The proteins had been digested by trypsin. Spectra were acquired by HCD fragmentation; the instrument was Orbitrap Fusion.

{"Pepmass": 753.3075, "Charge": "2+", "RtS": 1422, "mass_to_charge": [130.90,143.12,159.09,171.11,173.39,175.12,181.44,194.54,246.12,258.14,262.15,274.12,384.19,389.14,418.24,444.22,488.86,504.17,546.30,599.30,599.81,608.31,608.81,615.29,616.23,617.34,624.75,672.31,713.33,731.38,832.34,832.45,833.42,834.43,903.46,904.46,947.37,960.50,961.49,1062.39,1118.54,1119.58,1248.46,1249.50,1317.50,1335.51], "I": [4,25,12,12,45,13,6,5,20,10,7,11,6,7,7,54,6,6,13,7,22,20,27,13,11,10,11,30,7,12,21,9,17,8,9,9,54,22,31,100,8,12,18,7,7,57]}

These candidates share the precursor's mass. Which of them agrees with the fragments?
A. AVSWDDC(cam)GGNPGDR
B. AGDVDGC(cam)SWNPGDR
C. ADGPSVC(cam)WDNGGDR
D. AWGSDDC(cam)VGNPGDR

Answer: A
Looking at matched b and y ions, we get 12 for A, 3 for B, 1 for C and 5 for D.

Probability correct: 99%
Fragment assignments:
- y1, 175.12
- y6, 615.29
- y7, 672.31
- y8, 832.34
- y9, 947.37
- y11, 1248.46
- y11 2+, 624.75
- y12, 1335.51
- b2, 171.11
- b3, 258.14
- b4, 444.22
- b10, 1062.39
- y11-NH3 2+, 616.23
- y12-H2O, 1317.50
- a2, 143.12
- SW-CO internal, 246.12
- SW internal, 274.12
- SWD internal, 389.14
- SWDD internal, 504.17
- imm(W), 159.09